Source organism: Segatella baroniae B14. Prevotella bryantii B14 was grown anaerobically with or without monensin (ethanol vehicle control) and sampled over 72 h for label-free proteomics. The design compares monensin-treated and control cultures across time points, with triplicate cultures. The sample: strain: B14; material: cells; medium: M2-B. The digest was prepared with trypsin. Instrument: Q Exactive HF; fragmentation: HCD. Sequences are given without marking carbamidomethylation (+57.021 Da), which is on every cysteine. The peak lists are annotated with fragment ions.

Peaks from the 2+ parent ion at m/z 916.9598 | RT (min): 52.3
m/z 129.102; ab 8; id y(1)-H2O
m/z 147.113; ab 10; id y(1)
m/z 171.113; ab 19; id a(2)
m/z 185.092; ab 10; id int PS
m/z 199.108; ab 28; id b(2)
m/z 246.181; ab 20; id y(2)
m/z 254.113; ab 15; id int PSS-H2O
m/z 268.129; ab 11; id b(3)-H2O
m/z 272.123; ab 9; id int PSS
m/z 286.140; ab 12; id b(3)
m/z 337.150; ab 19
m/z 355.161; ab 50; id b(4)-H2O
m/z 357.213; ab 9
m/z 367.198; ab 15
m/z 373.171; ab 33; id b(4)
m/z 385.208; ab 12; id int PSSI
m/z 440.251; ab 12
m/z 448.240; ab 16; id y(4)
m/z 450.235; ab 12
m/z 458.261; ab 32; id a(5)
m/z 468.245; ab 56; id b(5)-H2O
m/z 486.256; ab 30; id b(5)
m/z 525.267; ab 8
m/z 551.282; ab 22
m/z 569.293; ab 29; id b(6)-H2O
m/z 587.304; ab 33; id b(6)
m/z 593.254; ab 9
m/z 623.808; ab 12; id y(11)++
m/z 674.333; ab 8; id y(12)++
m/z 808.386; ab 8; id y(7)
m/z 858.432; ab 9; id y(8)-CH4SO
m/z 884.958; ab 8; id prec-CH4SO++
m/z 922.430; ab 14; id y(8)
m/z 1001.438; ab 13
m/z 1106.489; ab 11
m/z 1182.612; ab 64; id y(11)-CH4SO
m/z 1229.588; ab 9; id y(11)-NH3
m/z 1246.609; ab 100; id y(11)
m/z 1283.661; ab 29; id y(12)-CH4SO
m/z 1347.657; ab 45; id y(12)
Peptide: TPSSITPNLNNM(+15.99)VSDVK [high, 99%]
Calculated mass: 1831.8986 Da
Bond coverage: 10 of 16
From protein: Uncharacterized protein (PBR_1732, D8DW11)
Position in protein: 79-95
Observed mass: 1831.905 Da
Residues the ladder does not order: T1-P2, P7-L9, N11-V13, S14-D15